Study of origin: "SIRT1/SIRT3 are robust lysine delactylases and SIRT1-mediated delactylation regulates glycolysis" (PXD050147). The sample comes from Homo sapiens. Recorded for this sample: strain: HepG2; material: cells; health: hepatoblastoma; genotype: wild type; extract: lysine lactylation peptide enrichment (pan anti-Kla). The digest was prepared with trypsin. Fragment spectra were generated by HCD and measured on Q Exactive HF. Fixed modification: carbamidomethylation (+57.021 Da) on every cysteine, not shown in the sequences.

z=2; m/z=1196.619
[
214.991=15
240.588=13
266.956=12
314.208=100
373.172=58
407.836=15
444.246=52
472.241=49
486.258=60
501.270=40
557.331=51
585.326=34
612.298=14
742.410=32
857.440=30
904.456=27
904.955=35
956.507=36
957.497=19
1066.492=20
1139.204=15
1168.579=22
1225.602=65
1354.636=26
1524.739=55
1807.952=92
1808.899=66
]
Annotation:
444.246 → y4
501.270 → y5
742.410 → y7
857.440 → y8
956.507 → y9
1168.579 → y11
1225.602 → y12
1354.636 → y13
1524.739 → y15
904.456 → y18²⁺
314.208 → b2
486.258 → b4
585.326 → b5
612.298 → y6-NH3
557.331 → a5
373.172 → int K(+72.02)GD
472.241 → int K(+72.02)GDV
904.955 → y18²⁺ 13C
Best match: IK(+72.02)GDVPSVGLEGPDVDLQGPEAK (confidence 90%)
Molecular formula: C104H170N26O38
Calculated monoisotopic mass: 2391.2169 Da
Intensity explained: 75%
Cleavages seen: 12 of 22
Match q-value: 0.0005
Residues the ladder does not order: I1-K2, G3-D4, P6-V8, G9-L10, P13-D14, L17-Q18, P20-K23